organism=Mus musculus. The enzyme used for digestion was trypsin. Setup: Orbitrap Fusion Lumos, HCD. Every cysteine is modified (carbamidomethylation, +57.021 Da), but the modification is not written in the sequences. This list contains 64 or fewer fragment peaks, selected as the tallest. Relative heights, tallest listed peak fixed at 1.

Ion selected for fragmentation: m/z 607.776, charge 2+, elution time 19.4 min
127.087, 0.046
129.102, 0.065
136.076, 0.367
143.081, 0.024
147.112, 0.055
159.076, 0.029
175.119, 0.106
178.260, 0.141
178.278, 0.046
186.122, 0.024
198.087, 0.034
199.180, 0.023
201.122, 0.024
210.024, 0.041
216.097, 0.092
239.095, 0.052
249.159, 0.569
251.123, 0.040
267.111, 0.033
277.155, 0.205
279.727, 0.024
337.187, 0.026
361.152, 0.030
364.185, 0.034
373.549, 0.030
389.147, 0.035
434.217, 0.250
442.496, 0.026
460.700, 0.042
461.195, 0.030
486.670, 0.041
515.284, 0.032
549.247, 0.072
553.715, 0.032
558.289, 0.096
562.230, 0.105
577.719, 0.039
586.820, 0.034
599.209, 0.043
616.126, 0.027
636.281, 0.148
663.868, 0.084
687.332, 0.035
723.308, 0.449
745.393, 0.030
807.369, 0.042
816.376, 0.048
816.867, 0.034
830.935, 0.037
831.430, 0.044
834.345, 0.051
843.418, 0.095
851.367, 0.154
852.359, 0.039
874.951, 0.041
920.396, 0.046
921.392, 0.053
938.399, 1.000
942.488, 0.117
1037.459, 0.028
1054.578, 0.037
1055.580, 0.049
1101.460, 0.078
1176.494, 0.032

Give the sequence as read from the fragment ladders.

The precursor at m/z 607.776, charge 2+, has a neutral mass of 1213.537 Da.

The y series is read from the C-terminus and starts from water plus a proton (19.018):
y1 175.119: +156.101 = R
y ion 434.217: +259.098 = a mass that would fit C(+57.02) + V, or M + Q
y ion 549.247: +115.030 = D
y ion 636.281: +87.034 = S
y ion 723.308: +87.027 = S
y ion 851.367: +128.059 = Q
y ion 938.399: +87.032 = S
y ion 1101.460: +163.061 = Y
MH+ - last y ion: 113.08 = L/I

b series from the N-terminal end, starting value H+ (1.007):
b2 277.155: +276.148 = a mass that would fit L/I + Y
b3 364.185: +87.030 = S

Together the steps give LYSQSSD[259.098]R, with each open stretch written as its mass. L = Leu or Ile.

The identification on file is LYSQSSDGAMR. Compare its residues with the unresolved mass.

Gap 259.098 -> GAM (259.099)
Its calculated mass is 1213.540 Da, and the precursor gives 1213.537.

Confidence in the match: 99%
Peaks accounted for: Imm-Y (136.08), y1 (175.12), int SQ-H2O (198.09), int SQ (216.10), a2 (249.16), b2 (277.16), b3 (364.19), y4 (434.22), y9-H2O^2+ (460.70), y9-NH3^2+ (461.20), y5 (549.25), y6 (636.28), y7 (723.31), y8-NH3 (834.35), y8 (851.37), y9-H2O (920.40), y9-H2O 13C (921.39), y9 (938.40), y10 (1101.46)